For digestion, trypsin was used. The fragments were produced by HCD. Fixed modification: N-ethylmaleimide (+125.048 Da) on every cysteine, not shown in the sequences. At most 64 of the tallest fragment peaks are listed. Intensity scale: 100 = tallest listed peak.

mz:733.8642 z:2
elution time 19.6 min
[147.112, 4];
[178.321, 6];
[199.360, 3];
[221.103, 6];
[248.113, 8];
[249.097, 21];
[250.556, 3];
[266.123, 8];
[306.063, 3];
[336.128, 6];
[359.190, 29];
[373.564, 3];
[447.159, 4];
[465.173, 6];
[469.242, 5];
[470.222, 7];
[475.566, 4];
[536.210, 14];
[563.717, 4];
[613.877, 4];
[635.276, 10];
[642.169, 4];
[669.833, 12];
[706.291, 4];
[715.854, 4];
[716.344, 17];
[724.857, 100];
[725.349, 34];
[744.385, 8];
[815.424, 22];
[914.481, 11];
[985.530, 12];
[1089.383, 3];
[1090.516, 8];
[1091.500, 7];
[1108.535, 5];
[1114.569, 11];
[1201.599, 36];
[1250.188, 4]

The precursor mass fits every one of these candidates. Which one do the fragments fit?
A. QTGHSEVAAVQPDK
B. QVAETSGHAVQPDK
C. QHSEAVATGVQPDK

C; QHSEAVATGVQPDK.

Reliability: 0.99
Fragment ions: 147.112 -> y1, 248.113 -> b2-H2O, 249.097 -> b2-NH3, 266.123 -> b2, 336.128 -> b3-NH3, 359.190 -> y3, 465.173 -> b4-NH3, 469.242 -> y4-H2O, 470.222 -> y4-NH3, 536.210 -> b5-NH3, 635.276 -> b6-NH3, 669.833 -> y13++, 724.857 -> parent-H2O++, 725.349 -> parent-NH3++, 744.385 -> y7, 815.424 -> y8, 914.481 -> y9, 985.530 -> y10, 1090.516 -> b11-H2O, 1091.500 -> b11-NH3, 1108.535 -> b11, 1114.569 -> y11, 1201.599 -> y12